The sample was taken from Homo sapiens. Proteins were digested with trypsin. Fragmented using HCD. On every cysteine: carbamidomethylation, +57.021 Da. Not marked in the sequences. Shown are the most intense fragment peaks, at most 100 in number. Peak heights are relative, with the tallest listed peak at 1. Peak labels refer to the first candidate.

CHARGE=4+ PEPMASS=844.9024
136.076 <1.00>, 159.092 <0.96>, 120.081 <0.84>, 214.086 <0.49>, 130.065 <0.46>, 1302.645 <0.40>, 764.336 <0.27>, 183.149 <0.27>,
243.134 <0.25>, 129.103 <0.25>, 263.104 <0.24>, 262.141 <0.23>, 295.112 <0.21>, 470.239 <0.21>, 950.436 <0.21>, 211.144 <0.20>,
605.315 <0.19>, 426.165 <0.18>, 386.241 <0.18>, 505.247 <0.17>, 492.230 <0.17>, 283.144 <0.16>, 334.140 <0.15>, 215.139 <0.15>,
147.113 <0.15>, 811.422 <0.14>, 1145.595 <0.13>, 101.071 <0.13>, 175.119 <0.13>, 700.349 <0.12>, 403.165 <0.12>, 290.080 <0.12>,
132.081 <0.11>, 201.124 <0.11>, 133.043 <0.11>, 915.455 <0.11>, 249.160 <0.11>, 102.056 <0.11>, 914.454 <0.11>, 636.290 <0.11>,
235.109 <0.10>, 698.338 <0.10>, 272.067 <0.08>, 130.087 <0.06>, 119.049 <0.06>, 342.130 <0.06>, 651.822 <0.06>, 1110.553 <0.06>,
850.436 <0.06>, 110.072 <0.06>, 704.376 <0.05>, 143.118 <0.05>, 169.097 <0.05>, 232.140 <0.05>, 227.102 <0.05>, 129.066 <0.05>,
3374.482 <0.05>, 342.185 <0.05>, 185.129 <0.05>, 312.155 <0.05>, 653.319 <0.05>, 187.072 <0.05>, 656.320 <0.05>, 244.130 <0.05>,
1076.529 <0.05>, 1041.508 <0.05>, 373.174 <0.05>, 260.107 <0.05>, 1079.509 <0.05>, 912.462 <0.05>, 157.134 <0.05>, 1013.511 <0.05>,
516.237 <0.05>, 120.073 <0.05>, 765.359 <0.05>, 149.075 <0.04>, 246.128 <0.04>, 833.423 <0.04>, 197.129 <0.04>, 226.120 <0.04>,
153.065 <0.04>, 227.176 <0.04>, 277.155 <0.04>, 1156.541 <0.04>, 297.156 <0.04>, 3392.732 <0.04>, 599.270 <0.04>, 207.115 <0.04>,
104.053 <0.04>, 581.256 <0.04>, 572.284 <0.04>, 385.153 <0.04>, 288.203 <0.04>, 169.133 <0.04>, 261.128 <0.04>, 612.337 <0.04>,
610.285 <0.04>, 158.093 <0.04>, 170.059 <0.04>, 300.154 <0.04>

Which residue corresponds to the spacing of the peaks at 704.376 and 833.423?
For a gap of 129.047, the match is glutamate (E), with residue mass 129.043.

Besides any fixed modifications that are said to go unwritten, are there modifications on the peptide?
Yes, the peptide is modified: oxidation on M2.

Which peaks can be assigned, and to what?
147.113 is y1; 262.141 is y2; 492.230 is y4; 605.315 is y5; 704.376 is y6; 833.423 is y7; 1076.529 is y9; 1302.645 is y11; 651.822 is y11^2+; 914.454 is y22^3+; 295.112 is b2; 505.247 is b4; 636.290 is b5; 764.336 is b6; 950.436 is b7; 129.103 is y1-H2O; 130.087 is y1-NH3; 244.130 is y2-H2O; 373.174 is y3-H2O; 700.349 is b6-CH4SO; 157.134 is AL-CO internal; 183.149 is PI-CO internal; 185.129 is AL internal; 187.072 is DA internal; 197.129 is LT-H2O internal; 211.144 is PI internal; 215.139 is LT internal; 227.102 is PE internal; 235.109 is FD-CO internal; 243.134 is LE internal; 249.160 is LY-CO internal; 260.107 is MQ internal; 263.104 is FD internal; 277.155 is LY internal; 290.080 is EC internal; 300.154 is DAL internal; 334.140 is FDA internal; 342.130 is PED internal; 342.185 is PIM internal; 385.153 is LEC-H2O internal; 403.165 is LEC internal; 426.165 is YFD internal; 599.270 is PEDKE internal; 656.320 is PIMQW internal; 698.338 is PEDKEV internal; 101.071 is Q immonium; 102.056 is E immonium; 104.053 is M immonium; 120.081 is F immonium; 133.043 is C(cam) immonium; 136.076 is Y immonium; 159.092 is W immonium

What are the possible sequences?
FM[Oxidation]PIMQWLYFDALECLPEDKEVLTEDK, probability 0.99

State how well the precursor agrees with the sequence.
The error is +1.5 ppm, given a calculated m/z of 844.9011.

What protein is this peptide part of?
Ubiquitin-like modifier-activating enzyme 1 (UBA1, P22314), residues 417 to 443.